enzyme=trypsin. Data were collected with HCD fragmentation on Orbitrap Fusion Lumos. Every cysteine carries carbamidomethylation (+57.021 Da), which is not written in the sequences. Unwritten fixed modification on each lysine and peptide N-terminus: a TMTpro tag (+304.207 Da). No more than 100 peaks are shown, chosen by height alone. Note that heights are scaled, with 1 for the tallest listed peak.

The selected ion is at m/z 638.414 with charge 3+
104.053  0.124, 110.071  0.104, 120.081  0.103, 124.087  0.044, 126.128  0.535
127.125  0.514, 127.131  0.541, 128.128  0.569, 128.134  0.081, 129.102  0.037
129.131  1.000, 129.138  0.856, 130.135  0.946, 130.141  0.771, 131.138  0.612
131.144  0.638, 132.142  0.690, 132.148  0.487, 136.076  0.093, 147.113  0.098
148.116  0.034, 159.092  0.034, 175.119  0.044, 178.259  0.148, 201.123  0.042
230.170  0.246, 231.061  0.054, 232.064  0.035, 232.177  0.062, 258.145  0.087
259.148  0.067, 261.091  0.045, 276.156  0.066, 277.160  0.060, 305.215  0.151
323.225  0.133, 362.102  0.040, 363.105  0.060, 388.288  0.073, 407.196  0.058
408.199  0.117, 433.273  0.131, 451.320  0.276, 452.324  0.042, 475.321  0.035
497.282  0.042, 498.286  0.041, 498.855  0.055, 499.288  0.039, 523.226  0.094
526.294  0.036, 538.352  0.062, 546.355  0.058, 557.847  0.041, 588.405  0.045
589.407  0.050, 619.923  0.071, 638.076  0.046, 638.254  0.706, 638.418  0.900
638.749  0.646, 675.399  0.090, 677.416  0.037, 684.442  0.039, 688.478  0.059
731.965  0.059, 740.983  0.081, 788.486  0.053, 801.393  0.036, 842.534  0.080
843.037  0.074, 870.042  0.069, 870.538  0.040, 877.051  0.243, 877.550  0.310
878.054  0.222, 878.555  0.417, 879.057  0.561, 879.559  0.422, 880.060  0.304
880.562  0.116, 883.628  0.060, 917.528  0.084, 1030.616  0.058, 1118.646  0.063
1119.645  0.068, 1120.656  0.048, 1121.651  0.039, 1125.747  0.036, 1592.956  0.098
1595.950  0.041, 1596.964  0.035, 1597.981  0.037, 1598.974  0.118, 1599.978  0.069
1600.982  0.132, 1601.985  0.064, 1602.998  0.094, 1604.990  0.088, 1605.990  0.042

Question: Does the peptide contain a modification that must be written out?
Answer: Nope.

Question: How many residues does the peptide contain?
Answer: It has 8 residues.

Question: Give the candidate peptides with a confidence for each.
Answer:
1) QLELEIKK (99%)

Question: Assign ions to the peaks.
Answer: y1 at 451.320, y2 at 883.628, y3 2+ at 498.855, y4 at 1125.747, y5 2+ at 619.923, y6 2+ at 684.442, y7 2+ at 740.983, b1 at 433.273, b2 at 546.355, b3 at 675.399, b4 at 788.486, b5 at 917.528, b6 at 1030.616, b7 2+ at 731.965, p 3+ at 638.418, whole tag at 305.215, reporter ion at 126.128, reporter ion at 127.125, reporter ion at 127.131, reporter ion at 128.128, reporter ion at 128.134, reporter ion at 129.131, reporter ion at 129.138, reporter ion at 130.135, reporter ion at 130.141, reporter ion at 131.138, reporter ion at 131.144, reporter ion at 132.142, reporter ion at 132.148, y1 isotope at 452.324, p 3+ isotope at 638.749